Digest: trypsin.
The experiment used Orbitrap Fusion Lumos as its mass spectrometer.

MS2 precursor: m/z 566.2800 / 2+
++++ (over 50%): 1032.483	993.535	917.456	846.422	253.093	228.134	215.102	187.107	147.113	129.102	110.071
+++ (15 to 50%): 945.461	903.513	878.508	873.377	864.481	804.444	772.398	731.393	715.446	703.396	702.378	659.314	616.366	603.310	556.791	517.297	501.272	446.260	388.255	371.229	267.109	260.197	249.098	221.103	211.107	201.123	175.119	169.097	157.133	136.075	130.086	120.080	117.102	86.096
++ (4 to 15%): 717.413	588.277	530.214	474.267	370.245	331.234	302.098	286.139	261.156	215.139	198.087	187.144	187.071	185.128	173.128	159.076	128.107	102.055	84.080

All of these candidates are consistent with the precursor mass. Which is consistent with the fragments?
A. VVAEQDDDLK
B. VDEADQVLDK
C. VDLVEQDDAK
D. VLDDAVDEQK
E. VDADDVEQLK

Answer: E (VDADDVEQLK). The counts of b and y ions that match are 3 for A, 5 for B, 4 for C, 2 for D and 11 for E.

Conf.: 0.99
Fragment matches:
  84.080 imm. K-NH3
  86.096 imm. L/I
  102.055 imm. E
  129.102 y1-H2O+
  130.086 y1-NH3+
  147.113 y1+
  187.107 a2+
  215.102 b2+
  260.197 y2+
  286.139 b3+
  302.098 internal DAD
  370.245 y3-H2O+
  371.229 y3-NH3+
  388.255 y3+
  517.297 y4+
  616.366 y5+
  731.393 y6+
  846.422 y7+
  917.456 y8+
  1032.483 y9+